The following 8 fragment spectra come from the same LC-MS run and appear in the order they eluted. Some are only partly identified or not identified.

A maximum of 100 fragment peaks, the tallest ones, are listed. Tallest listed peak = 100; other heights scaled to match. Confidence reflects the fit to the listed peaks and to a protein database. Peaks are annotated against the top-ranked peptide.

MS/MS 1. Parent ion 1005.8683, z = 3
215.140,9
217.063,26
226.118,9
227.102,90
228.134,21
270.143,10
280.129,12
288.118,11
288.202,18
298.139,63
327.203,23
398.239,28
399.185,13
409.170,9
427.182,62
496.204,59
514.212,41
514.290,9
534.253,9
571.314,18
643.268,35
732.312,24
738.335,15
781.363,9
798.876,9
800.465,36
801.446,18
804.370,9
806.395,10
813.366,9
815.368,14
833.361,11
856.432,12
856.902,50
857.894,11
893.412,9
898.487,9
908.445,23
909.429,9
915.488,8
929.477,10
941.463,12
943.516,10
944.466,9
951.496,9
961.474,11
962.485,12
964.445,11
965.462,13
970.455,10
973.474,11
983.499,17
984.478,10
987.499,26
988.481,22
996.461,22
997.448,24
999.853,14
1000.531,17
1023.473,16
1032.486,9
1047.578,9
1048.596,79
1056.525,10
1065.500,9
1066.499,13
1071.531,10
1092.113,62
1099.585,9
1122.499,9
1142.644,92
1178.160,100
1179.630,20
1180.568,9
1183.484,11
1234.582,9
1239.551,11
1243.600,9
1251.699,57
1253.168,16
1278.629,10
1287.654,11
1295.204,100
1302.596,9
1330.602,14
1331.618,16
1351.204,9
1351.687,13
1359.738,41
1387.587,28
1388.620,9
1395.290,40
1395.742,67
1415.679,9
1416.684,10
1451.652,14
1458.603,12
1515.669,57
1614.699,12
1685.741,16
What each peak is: y(22)²⁺ at 1178.160; y(24)²⁺ at 1295.204; y(21)²⁺ at 1142.644; b(2) at 227.102; y(19)²⁺ at 1048.596; b(3) at 298.139; y(20)²⁺ at 1092.113; b(4) at 427.182; b(5)-H2O at 496.204; y(23)²⁺ at 1251.699; y(25)²⁺ at 1359.738; b(5) at 514.212; y(7) at 800.465; b(6)-H2O at 643.268; b(7) at 732.312; y(2) at 288.202; y(5) at 571.314; precursor-H2O³⁺ at 999.853; b(8)-H2O at 815.368; a(4) at 399.185; b(3)-H2O at 280.129; internal AES at 288.118; b(8) at 833.361; a(3) at 270.143; y(17)²⁺ at 943.516; y(25)-NH3²⁺ at 1351.204; y(4) at 514.290; b(4)-H2O at 409.170; y(8) at 915.488
Best match: [Delta:H(2)C(2)]-EAAESFATSPLSYRPVAIALDTKGPEIR
Reliability: 90%

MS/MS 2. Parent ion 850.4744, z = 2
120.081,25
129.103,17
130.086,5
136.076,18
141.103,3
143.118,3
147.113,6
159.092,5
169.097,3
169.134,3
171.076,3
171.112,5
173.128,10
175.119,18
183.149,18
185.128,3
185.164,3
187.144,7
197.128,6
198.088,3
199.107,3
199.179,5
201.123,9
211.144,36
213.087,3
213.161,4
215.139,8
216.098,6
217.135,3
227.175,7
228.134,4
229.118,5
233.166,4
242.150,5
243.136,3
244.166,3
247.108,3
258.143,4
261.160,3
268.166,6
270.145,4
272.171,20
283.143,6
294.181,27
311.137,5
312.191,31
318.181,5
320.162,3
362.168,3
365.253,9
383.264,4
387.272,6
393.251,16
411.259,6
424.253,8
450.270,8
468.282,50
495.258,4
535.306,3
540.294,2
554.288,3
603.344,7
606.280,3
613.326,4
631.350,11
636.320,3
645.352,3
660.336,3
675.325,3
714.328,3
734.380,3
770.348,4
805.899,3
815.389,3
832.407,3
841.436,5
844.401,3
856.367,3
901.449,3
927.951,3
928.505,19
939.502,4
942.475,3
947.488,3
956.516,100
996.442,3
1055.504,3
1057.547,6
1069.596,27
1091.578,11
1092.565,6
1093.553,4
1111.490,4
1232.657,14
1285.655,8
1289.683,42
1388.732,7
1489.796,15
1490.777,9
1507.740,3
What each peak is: y(8) at 956.516; b(5) at 468.282; y(11) at 1289.683; b(2) at 211.144; b(3) at 312.191; y(9) at 1069.596; b(3)-H2O at 294.181; y(1) at 175.119; a(2) at 183.149; imm(Y) at 136.076; b(4)-H2O at 393.251; y(13) at 1489.796; y(10) at 1232.657; b(6) at 631.350; internal TV-CO at 173.128; internal TV at 201.123; b(5)-H2O at 450.270; b(4) at 411.259; y(3) at 387.272; internal PT-CO at 171.112; internal VL at 213.161; internal TVG at 258.143; b(6)-H2O at 613.326; a(4) at 383.264; internal VL-CO at 185.164; y(9)²⁺ at 535.306; internal VGY at 320.162; internal PT at 199.107; y(11)²⁺ at 645.352
Best match: [Delta:H(2)C(2)]-IATVGYLPTQQDVLR
Reliability: 85%
Other possibilities: something else (15%)

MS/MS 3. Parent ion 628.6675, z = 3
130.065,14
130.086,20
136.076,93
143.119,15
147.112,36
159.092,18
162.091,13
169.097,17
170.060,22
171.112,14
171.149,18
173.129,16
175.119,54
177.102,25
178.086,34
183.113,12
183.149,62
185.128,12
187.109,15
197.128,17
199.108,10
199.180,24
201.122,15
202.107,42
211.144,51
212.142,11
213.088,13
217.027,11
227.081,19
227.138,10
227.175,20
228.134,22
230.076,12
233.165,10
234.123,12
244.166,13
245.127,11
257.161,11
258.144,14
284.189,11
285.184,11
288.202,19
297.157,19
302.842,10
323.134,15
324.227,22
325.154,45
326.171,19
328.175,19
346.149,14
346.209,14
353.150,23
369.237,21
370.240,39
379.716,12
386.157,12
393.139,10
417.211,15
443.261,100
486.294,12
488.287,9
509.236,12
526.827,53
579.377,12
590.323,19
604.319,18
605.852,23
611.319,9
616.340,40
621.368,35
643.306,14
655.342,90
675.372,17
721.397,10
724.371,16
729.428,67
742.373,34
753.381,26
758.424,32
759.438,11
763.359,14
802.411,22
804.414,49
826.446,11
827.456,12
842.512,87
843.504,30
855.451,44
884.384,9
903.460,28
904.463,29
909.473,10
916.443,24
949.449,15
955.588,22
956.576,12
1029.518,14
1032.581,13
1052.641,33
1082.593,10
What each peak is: y(4) at 443.261; y(6) at 655.342; b(7) at 855.451; y(1) at 147.112; b(6) at 742.373; y(8) at 916.443; y(7) at 802.411; y(1)-NH3 at 130.086; y(6)²⁺ at 328.175; internal PEV at 326.171; internal PAQ at 297.157; b(6)-H2O at 724.371; b(3) at 417.211; y(2)-NH3 at 258.144; b(5) at 643.306; y(3) at 346.209; y(9) at 1029.518; internal PDPAQ at 509.236; y(2)-H2O at 257.161; b(9) at 1082.593; internal IINF at 488.287
Best match: [Delta:H(2)C(2)]-DKFPEVIINFPDPAQK
Reliability: 85%
Other possibilities: something else (15%)

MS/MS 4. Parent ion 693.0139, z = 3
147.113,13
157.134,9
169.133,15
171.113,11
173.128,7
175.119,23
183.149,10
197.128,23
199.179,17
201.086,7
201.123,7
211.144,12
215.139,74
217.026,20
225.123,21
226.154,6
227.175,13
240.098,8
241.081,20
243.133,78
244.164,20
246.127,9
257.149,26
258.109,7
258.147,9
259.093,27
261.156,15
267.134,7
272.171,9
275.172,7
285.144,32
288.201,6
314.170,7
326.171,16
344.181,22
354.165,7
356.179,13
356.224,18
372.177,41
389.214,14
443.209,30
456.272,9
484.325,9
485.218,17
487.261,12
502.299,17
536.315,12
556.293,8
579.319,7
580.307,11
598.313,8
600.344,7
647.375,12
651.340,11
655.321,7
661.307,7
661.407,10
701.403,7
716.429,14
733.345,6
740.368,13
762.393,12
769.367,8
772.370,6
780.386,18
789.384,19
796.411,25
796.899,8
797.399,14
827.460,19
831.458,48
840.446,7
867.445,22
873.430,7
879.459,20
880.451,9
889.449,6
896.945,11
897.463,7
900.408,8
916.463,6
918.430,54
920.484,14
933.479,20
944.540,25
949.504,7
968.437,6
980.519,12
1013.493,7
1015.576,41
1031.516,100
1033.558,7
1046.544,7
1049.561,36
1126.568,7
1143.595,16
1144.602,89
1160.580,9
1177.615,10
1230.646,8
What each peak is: y(9) at 1049.561; b(2) at 285.144; internal EAEL at 443.209; a(2) at 257.149; y(7) at 879.459; y(6) at 780.386; b(4) at 485.218; y(5)²⁺ at 326.171; y(2) at 261.156; y(14)²⁺ iso1 at 797.399; b(3) at 356.179; y(1) at 147.113; y(13)²⁺ at 740.368; y(4) at 536.315; y(6)-H2O at 762.393; b(5)-H2O at 580.307; y(16)²⁺ at 896.945; y(5) at 651.340; y(10) at 1177.615; y(10)-NH3 at 1160.580; b(8) at 900.408; b(5) at 598.313; b(7) at 769.367; y(14)²⁺ at 796.899; b(2)-H2O at 267.134; b(6) at 655.321; internal AEL at 314.170
Best match: [Acetyl]-LEAELGNMQGLVEDFKNK
Reliability: 85%
Other possibilities: something else (15%)

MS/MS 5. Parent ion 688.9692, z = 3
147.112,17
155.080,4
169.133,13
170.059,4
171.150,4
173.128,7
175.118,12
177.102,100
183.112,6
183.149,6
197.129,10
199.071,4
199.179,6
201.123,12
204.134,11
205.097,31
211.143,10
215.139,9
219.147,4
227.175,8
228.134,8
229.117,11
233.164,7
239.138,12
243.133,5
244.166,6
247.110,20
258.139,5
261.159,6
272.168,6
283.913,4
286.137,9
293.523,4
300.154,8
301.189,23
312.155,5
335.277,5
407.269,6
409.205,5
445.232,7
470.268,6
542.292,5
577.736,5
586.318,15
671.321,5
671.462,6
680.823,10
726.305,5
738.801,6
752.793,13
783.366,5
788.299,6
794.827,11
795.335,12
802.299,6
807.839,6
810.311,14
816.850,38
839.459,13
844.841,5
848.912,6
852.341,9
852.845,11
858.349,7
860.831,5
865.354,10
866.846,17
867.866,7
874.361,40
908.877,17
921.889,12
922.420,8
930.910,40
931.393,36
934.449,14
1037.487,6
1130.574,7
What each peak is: a(2) at 177.102; y(15)²⁺ at 874.361; y(16)²⁺ at 930.910; y(14)²⁺ at 816.850; b(2) at 205.097; y(3) at 301.189; y(1) at 147.112; y(6) at 586.318; y(16)-H2O²⁺ at 921.889; y(2) at 204.134; y(15)-H2O²⁺ at 865.354; internal LDG at 286.137; y(12)²⁺ at 738.801; y(14)-H2O²⁺ at 807.839
Best match: GFLDGVYSFEYYPSTPGK with a calcium ion in place of two protons (+37.947 Da) (unlocalised)
Reliability: 40%
Other possibilities: something else (60%)

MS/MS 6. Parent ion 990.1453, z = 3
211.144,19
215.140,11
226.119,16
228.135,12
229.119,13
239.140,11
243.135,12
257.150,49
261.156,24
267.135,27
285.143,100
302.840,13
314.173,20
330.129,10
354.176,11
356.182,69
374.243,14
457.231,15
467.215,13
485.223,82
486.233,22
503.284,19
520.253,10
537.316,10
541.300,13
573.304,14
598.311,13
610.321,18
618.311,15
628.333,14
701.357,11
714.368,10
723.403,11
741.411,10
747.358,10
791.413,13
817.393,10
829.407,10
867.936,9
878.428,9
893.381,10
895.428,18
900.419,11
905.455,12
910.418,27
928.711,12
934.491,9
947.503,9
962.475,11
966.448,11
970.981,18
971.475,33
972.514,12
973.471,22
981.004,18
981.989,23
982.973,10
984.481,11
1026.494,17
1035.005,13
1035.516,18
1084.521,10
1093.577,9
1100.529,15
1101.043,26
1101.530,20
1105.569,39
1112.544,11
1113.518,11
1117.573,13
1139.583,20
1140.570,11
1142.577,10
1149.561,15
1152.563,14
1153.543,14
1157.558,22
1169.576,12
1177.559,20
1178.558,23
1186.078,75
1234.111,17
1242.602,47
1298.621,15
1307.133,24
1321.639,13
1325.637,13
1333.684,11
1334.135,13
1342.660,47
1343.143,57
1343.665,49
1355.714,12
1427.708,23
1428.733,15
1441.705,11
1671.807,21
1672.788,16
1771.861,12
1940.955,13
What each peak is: b(2) at 285.143; b(4) at 485.223; y(20)²⁺ at 1186.078; b(3) at 356.182; a(2) at 257.150; y(21)²⁺ at 1242.602; y(23)²⁺ at 1342.660; y(16)²⁺ iso1 at 971.475; b(2)-H2O at 267.135; y(7) at 910.418; y(22)²⁺ at 1307.133; y(2) at 261.156; y(11) at 1427.708; y(19)²⁺ at 1157.558; y(13) at 1671.807; internal AEL at 314.173; y(20)-NH3²⁺ at 1177.559; y(4) at 503.284; y(16)²⁺ at 970.981; y(17)²⁺ iso1 at 1035.516; y(17)-NH3²⁺ at 1026.494; y(21)-NH3²⁺ at 1234.111; y(5) at 618.311; a(4) at 457.231; y(18)²⁺ at 1100.529; y(22)-NH3²⁺ at 1298.621; y(9) at 1152.563; y(3) at 374.243; y(17)²⁺ at 1035.005; y(23)-NH3²⁺ at 1334.135; internal VE at 229.119; b(4)-H2O at 467.215; y(16) at 1940.955; b(5) at 598.311; internal IN at 228.135; y(4)-H2O²⁺ at 243.135; b(8) at 900.419; precursor-NH3³⁺ at 984.481; y(16)-NH3²⁺ at 962.475; y(11)²⁺ at 714.368; internal EAE at 330.129; y(6) at 747.358; y(7)-NH3 at 893.381
Best match: [Acetyl]-LEAELGNMQGLVEDFKNKYEDEINK
Reliability: 80%
Other possibilities: something else (20%)

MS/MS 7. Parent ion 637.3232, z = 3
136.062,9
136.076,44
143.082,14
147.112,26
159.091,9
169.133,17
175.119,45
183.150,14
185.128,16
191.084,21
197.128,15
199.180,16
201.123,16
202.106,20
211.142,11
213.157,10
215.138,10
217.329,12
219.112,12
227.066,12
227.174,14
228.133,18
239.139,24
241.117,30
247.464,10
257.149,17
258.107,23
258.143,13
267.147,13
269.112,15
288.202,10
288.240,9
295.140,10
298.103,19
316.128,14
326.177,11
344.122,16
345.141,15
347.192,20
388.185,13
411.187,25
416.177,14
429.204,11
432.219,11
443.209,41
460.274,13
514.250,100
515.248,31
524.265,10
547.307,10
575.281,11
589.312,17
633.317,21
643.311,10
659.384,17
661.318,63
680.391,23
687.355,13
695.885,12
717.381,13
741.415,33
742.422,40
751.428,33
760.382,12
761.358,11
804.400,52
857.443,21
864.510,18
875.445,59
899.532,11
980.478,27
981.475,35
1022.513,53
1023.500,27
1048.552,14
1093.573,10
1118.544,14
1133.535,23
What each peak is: b(5) at 514.250; b(6) at 661.318; y(8) at 875.445; y(9) at 1022.513; y(7) at 804.400; b(4) at 443.209; y(1) at 147.112; b(2)-H2O at 239.139; internal GEA at 258.107; y(10)-NH3 at 1133.535; y(8)-H2O at 857.443; y(3) at 347.192; b(2) at 257.149; y(5) at 589.312; internal SQE at 345.141; internal ASQE at 416.177; y(2)-H2O at 258.143; y(6) at 717.381; y(4) at 460.274; b(7) at 760.382; b(6)-H2O at 643.311
Best match: [Acetyl]-ITGEAFVQFASQELAEK
Reliability: 90%

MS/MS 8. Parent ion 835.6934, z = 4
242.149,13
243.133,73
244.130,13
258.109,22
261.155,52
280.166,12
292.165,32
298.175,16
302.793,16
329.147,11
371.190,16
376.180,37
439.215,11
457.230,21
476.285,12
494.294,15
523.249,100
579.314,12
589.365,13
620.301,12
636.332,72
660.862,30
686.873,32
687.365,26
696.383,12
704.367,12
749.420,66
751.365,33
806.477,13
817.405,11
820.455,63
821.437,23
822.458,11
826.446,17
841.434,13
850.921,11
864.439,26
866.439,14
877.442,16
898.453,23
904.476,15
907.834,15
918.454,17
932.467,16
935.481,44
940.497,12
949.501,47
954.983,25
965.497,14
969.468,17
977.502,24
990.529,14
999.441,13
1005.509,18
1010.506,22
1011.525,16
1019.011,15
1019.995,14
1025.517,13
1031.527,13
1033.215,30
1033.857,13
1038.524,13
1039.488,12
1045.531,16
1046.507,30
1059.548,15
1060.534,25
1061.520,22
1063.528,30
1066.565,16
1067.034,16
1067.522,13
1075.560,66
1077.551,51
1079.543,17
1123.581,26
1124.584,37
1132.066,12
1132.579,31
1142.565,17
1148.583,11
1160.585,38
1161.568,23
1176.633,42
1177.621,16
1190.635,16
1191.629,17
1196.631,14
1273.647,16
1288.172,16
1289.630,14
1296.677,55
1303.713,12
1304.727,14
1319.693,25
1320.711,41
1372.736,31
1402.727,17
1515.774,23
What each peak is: y(4) at 523.249; b(2) at 243.133; y(5) at 636.332; b(18)²⁺ at 1075.560; y(6) at 749.420; y(7) at 820.455; y(22)²⁺ at 1296.677; y(2) at 261.155; y(9) at 1077.551; y(8) at 949.501; b(10) at 1160.585; y(3) at 376.180; internal YK at 292.165; a(10) at 1132.579; y(26)³⁺ at 1033.215; b(19)-NH3²⁺ at 1123.581; b(22)³⁺ at 864.439; b(16)²⁺ at 954.983; y(9)-NH3 at 1060.534; y(16)²⁺ at 977.502; b(13) at 1515.774; b(17)-NH3²⁺ at 1010.506; internal EQ at 258.109; b(4) at 457.230; y(10) iso1 at 1191.629; b(10)-H2O at 1142.565; b(18)-NH3²⁺ at 1067.034; b(8) at 932.467; b(11) at 1273.647; b(18)-H2O²⁺ at 1066.565; b(15)-H2O²⁺ at 877.442; internal PSL at 298.175; y(10) at 1190.635; y(22)-NH3²⁺ at 1288.172; internal LEQ at 371.190; y(15)-NH3²⁺ at 904.476; b(17)²⁺ at 1019.011; y(9)-H2O at 1059.548; y(11) iso1 at 1304.727; y(17)-NH3²⁺ at 1025.517; internal QL at 242.149; y(2)-NH3 at 244.130; internal PSL-H2O at 280.166; y(11) at 1303.713; b(5) at 620.301; internal QEA at 329.147; b(4)-H2O at 439.215
Best match: [Acetyl]-SIVDYKPSLDLLEQQHQLIQEALIFDNK
Reliability: 75%
Other possibilities: something else (25%)

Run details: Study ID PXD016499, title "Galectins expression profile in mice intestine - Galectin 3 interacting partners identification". Taxonomy: Mus musculus. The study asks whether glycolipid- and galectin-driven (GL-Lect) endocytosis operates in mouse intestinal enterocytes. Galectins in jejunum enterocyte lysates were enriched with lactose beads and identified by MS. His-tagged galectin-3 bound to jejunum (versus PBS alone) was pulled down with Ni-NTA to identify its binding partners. Recorded for this sample: strain: C57BL/6; material: jejunum enterocytes. The sample was digested using trypsin. Precursors were fragmented using HCD.